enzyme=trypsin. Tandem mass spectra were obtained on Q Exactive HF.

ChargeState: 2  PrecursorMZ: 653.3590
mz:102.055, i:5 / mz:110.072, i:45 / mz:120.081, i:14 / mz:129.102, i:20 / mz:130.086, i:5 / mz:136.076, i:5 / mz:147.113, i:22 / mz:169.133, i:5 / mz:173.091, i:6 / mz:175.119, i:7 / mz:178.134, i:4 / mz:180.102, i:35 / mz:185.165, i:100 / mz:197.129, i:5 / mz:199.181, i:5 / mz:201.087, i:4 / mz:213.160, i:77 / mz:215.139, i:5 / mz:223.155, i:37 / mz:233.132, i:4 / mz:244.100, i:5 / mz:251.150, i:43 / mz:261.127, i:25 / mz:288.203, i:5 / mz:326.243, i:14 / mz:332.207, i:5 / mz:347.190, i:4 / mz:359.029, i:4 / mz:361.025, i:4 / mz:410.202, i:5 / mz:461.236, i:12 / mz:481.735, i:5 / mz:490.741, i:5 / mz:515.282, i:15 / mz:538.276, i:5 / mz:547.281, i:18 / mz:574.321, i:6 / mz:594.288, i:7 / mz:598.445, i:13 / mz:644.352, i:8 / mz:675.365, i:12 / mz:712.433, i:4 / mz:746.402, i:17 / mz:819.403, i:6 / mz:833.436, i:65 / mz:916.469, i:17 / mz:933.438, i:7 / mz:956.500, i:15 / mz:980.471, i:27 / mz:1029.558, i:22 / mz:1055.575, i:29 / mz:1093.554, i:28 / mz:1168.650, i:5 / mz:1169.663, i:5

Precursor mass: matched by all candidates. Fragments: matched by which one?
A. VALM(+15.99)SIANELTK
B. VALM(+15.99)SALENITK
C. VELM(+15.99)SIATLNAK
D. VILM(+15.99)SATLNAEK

D (VILM(+15.99)SATLNAEK).

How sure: 0.99
Assigned peaks:
185.17	a2+
213.16	b2+
833.44	y8+
1093.55	y10+
980.47	y9+
261.13	internal LM(+15.99)
1029.56	y10-CH4SO+
147.11	y1+
129.10	y1-H2O+
547.28	y10++
916.47	y9-CH4SO+
746.40	y7+
515.28	y10-CH4SO++
326.24	b3+
675.37	y6+
461.24	y4+
644.35	parent-H2O++
574.32	y5+
173.09	internal AT
130.09	y1-NH3+
102.06	imm E
490.74	y9++
481.74	y9-H2O++
215.14	internal TL
197.13	internal TL-H2O
538.28	y10-H2O++
347.19	y3+
201.09	internal AE
233.13	internal LM(+15.99)-CO